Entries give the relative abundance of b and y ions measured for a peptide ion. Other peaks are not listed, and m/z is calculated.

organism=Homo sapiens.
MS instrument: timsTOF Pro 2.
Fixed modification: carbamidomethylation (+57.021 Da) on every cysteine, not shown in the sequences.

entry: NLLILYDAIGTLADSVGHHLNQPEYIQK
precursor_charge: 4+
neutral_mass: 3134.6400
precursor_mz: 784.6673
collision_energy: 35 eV
# m/z RelativeIntensity Ion
341.218 346 b3
454.302 799 b4
567.386 240 b5
777.414 335 y6
825.423 327 y14^2+
882.937 335 y15^2+
916.514 248 b8
918.455 311 y16^2+
974.997 311 y17^2+
1025.521 315 y18^2+
1029.598 409 b9
1054.032 1000 y19^2+
1110.574 527 y20^2+
1146.093 437 y21^2+
1187.667 240 b11
1203.606 425 y22^2+
1285.138 480 y23^2+
1293.172 35 b24^2+
1341.680 197 y24^2+
//

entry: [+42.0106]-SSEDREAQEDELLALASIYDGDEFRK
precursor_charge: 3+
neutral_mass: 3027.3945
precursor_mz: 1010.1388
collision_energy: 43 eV
# m/z RelativeIntensity Ion
347.680 54 y5^2+
579.325 741 y4
617.253 494 b5
659.755 777 b11^2+
716.297 650 b12^2+
742.873 512 y13^2+
751.373 639 y6
772.839 1000 b13^2+
808.358 584 b14^2+
866.400 157 y7
900.418 512 b16^2+
920.478 512 y16^2+
1000.476 223 b18^2+
1029.464 621 y8
1142.548 446 y9
1206.582 349 y21^2+
1229.580 193 y10
1284.632 663 y22^2+
1300.617 458 y11
1318.503 343 b11
1363.601 259 b24^2+
1413.701 319 y12
1431.587 380 b12
1615.708 259 b14
//

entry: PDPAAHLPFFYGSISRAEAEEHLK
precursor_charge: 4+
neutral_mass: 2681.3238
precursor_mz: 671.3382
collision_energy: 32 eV
# m/z RelativeIntensity Ion
213.087 331 b2
260.197 233 y2
295.140 409 b6^2+
351.682 340 b7^2+
381.177 218 b4
397.256 319 y3
400.208 385 b8^2+
452.214 295 b5
473.743 245 b9^2+
526.298 292 y4
547.277 355 b10^2+
589.273 695 b6
628.809 149 b11^2+
641.841 406 y11^2+
685.357 295 y12^2+
702.357 654 b7
713.868 424 y13^2+
726.378 254 y6
757.377 418 b14^2+
795.400 779 y14^2+
855.421 203 y7
868.934 1000 y15^2+
878.944 316 b16^2+
926.458 263 y8
942.468 349 y16^2+
946.478 248 b9
990.994 463 y17^2+
1047.536 340 y18^2+
1093.547 170 b10
1143.545 415 b21^2+
1151.584 176 y20^2+
1256.610 27 b11
1369.707 87 y12
1426.729 27 y13
//

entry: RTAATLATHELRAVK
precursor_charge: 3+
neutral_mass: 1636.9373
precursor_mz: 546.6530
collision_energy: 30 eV
# m/z RelativeIntensity Ion
329.193 273 b3
393.727 370 b8^2+
400.230 163 b4
426.756 665 y7^2+
462.257 464 b9^2+
473.319 208 y4
477.280 298 y8^2+
501.278 633 b5
526.778 1000 b10^2+
586.404 214 y5
614.362 457 b6
661.370 201 b12^2+
685.399 346 b7
696.889 277 b13^2+
715.446 495 y6
746.423 121 b14^2+
786.447 567 b8
852.505 831 y7
923.506 308 b9
953.553 125 y8
1024.590 232 y9
1052.548 367 b10
1380.796 138 y13
//

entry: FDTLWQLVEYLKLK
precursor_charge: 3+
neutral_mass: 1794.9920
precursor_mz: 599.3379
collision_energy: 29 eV
# m/z RelativeIntensity Ion
260.197 415 y2
263.103 364 b2
364.150 328 b3
388.292 316 y3
446.779 403 y7^2+
477.234 168 b4
501.376 165 y4
503.321 199 y8^2+
567.350 137 y9^2+
660.390 1000 y10^2+
663.314 347 b5
664.439 308 y5
716.932 443 y11^2+
767.456 375 y12^2+
791.372 462 b6
793.482 661 y6
824.969 496 y13^2+
825.451 443 b13^2+
892.550 415 y7
904.456 258 b7
1005.634 350 y8
1133.693 190 y9
1319.772 219 y10
//